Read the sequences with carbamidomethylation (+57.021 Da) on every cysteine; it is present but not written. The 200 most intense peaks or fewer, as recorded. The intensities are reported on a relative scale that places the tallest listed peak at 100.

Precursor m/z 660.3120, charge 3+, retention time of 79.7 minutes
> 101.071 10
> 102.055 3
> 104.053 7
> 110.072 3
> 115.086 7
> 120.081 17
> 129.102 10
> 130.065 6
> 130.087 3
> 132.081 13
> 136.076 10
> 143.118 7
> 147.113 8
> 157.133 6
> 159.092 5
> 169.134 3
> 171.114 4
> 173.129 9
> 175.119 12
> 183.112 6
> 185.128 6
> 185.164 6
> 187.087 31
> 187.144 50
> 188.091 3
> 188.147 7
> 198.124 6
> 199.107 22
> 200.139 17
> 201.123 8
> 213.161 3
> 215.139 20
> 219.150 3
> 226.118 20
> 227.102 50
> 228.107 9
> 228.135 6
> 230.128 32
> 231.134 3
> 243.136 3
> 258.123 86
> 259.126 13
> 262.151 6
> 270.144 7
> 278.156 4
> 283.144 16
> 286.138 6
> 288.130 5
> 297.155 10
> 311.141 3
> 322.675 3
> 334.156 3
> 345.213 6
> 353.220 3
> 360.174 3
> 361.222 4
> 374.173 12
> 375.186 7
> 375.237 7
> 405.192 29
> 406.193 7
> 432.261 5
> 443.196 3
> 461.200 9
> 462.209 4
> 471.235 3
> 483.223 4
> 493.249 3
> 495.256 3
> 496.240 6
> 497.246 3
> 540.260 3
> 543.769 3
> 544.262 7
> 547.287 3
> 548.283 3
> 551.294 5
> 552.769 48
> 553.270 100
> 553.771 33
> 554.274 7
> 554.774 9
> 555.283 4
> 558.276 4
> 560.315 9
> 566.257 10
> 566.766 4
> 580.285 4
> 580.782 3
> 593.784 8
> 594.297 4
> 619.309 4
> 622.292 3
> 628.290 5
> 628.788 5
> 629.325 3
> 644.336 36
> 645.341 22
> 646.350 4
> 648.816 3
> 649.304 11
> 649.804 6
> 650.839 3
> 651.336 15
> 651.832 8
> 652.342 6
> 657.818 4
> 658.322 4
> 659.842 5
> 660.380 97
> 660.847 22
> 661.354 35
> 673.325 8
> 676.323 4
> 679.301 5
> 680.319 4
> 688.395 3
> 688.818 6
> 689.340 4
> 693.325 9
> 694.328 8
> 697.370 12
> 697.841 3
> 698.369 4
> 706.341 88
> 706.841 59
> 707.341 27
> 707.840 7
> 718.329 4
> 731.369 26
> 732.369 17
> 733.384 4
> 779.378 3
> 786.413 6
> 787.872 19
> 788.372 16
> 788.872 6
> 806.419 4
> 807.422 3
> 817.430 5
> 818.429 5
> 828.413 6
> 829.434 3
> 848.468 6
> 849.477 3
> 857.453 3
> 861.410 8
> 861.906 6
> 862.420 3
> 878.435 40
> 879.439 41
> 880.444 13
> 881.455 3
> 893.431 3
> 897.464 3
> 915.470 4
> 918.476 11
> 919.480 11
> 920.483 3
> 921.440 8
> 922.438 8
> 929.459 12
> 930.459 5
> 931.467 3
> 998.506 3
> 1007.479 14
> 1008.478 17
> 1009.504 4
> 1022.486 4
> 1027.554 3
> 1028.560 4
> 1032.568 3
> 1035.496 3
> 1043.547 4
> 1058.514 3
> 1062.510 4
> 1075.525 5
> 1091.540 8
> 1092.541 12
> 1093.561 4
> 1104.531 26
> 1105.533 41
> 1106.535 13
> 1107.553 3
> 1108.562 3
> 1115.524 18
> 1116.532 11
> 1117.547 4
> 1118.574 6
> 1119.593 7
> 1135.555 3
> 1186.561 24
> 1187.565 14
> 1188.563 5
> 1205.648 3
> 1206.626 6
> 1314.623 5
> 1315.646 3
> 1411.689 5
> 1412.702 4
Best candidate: AWFYPQAGETMHQAVSR
Est. probability: 0.99
Formula: C89H127N25O25S; Theoretical neutral mass: 1977.9156 Da; Share of listed intensity explained: 31%; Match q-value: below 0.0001; Observed mass: 1977.914 Da; Residues whose order the peaks leave open: A1-W2
Peak labels: imm(Q) 101.071 | imm(E) 102.055 | imm(M) 104.053 | imm(H) 110.072 | imm(F) 120.081 | imm(Y) 136.076 | imm(W) 159.092 | y1 175.119 | a2 230.128 | a2 iso1 231.134 | b2 258.123 | b2 iso1 259.126 | y2 262.151 | int PQA 297.155 | y3 361.222 | b3 405.192 | b3 iso1 406.193 | y4 432.261 | int PQAGE 483.223 | y5 560.315 | y11++ 593.784 | y12-NH3++ 649.304 | y12-NH3++ iso1 649.804 | y12++ 657.818 | y12++ iso1 658.322 | y6 697.370 | y6 iso1 698.369 | y13++ 706.341 | y13++ iso1 706.841 | y13++ iso2 707.341 | y13++ iso3 707.840 | y14++ 787.872 | y14++ iso1 788.372 | y14++ iso2 788.872 | y7 828.413 | y15++ 861.410 | y15++ iso1 861.906 | y8 929.459 | y8 iso1 930.459 | y8 iso2 931.467 | y9 1058.514 | y10 1115.524 | y10 iso1 1116.532 | y11 1186.561 | y11 iso1 1187.565 | y11 iso2 1188.563 | y12 1314.623

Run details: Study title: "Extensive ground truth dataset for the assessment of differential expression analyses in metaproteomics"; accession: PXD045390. The digest was prepared with trypsin. Spectra from Orbitrap Exploris 480, fragmentation method HCD.